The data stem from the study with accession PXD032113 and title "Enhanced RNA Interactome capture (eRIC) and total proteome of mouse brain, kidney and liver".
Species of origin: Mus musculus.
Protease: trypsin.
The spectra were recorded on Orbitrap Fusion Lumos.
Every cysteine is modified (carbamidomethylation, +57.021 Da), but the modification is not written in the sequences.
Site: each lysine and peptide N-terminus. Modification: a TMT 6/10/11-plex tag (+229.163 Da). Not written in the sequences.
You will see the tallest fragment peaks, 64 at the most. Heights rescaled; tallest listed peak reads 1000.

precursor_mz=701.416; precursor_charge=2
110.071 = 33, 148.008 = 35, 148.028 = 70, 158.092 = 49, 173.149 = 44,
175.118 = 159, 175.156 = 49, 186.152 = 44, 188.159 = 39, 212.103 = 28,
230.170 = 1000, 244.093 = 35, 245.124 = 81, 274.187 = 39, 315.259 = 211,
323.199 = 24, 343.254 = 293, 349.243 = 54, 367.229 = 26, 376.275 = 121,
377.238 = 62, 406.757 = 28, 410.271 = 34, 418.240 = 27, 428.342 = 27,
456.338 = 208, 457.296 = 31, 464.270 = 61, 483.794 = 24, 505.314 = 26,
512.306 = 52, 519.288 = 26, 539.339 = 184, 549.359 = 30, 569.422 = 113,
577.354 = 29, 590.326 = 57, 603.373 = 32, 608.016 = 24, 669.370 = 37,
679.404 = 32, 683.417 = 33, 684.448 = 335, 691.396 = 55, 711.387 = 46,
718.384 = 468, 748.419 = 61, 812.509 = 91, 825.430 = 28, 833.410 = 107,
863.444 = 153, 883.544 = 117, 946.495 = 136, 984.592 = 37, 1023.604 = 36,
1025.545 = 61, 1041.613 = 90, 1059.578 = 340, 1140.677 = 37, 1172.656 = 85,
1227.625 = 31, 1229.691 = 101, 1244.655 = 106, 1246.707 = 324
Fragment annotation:
230.17	whole tag
718.38	y7
1059.58	y10
684.45	b4
343.25	b1
315.26	a1
456.34	b2
175.12	y1
946.50	y9
883.54	b6
569.42	b3
833.41	y8
812.51	b5
1041.61	b8
245.12	y2-NH3
590.33	y6
158.09	y1-NH3
1140.68	b9
984.59	b7
1023.60	b8-H2O
244.09	int. DQ
418.24	y4
428.34	a2
519.29	y5
Rank 1: ILLDQATGVSR
Match probability: 0.99
Theoretical neutral mass: 1400.8190 Da
Matched intensity: 63%
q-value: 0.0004
Organism: Mus musculus
Residues whose order the peaks leave open: none